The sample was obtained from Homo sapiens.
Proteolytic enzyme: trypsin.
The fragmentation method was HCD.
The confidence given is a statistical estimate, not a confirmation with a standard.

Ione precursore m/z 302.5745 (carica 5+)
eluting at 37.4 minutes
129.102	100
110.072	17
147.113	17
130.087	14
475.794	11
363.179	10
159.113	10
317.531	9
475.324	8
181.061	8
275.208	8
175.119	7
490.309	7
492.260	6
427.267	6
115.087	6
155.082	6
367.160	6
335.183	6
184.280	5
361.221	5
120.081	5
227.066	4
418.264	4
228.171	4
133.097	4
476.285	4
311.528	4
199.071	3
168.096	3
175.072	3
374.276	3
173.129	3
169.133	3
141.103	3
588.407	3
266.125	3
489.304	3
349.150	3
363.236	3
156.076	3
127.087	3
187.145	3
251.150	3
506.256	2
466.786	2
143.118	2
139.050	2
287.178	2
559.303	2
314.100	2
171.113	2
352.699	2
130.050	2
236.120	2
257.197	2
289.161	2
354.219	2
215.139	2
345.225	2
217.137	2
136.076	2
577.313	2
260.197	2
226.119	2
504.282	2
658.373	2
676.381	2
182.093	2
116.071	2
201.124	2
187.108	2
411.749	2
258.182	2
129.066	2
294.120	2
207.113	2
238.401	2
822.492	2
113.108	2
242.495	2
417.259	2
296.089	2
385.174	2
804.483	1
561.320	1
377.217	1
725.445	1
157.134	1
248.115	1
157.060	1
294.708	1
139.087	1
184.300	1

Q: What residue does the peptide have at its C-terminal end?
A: That is lysine (K).

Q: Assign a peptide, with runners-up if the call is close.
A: EDSVKPGAHLTVKK
How sure: firm

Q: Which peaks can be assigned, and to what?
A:
ion	m/z
H immonium	110.072
y1-H2O	129.102
y1-NH3	130.087
y1	147.113
y4(3+)	159.113
internal-PGA	226.119
b2-H2O	227.066
y6(3+)	242.495
y2-H2O	257.197
y2-NH3	258.182
internal-GAH	266.125
y2	275.208
y5(2+)	294.708
b3-H2O	314.100
y9(3+)	317.531
internal-PGAH	363.179
y6(2+)	363.236
y3	374.276
y8-H2O(2+)	418.264
y8(2+)	427.267
y9-H2O(2+)	466.786
y4	475.324
y9(2+)	475.794
internal-PGAHLT	577.313
y5	588.407